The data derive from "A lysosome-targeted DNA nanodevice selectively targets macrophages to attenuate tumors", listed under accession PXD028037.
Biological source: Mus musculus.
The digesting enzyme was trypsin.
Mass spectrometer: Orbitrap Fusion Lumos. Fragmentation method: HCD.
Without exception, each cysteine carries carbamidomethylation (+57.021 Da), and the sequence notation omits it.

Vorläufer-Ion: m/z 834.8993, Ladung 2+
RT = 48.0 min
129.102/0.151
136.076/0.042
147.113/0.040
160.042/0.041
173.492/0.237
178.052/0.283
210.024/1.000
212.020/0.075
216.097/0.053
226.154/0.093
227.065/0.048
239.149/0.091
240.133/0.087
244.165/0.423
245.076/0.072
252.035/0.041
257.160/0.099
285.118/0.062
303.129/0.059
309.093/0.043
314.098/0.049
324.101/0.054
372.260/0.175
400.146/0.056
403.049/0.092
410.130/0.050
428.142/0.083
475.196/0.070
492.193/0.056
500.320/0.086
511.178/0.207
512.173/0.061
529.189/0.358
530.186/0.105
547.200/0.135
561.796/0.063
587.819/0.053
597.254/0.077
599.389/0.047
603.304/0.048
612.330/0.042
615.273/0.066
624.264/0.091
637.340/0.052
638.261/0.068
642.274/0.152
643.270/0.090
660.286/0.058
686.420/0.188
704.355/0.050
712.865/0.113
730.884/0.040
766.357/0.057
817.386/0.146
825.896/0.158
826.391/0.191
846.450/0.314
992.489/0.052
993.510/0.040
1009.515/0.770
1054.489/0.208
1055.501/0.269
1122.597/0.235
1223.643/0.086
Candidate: EDSNTIYCSVQKPK
Chance of being right: 0.99
Could also be: none in contention
Molecular formula: C70H113N19O26S; Calculated mass: 1667.7825 Da; Matched intensity: 55%; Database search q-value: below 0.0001; Residues whose order the peaks leave open: E1-D2, S3-N4
Peak annotations: 147.113 y1 | 244.165 y2 | 372.260 y3 | 500.320 y4 | 599.389 y5 | 686.420 y6 | 846.450 y7 | 1009.515 y8 | 1122.597 y9 | 561.796 y9(2+) | 1223.643 y10 | 612.330 y10(2+) | 712.865 y12(2+) | 245.076 b2 | 547.200 b5 | 660.286 b6 | 129.102 y1-18 | 226.154 y2-18 | 992.489 y8-17 | 704.355 y12-17(2+) | 227.065 b2-18 | 314.098 b3-18 | 428.142 b4-18 | 529.189 b5-18 | 642.274 b6-18 | 825.896 precursor-18(2+) | 826.391 precursor-17(2+) | 216.097 NT internal | 257.160 QK internal | 285.118 SNT-18 internal | 303.129 SNT internal | 324.101 YC internal | 475.196 CSVQ internal | 136.076 Imm-Y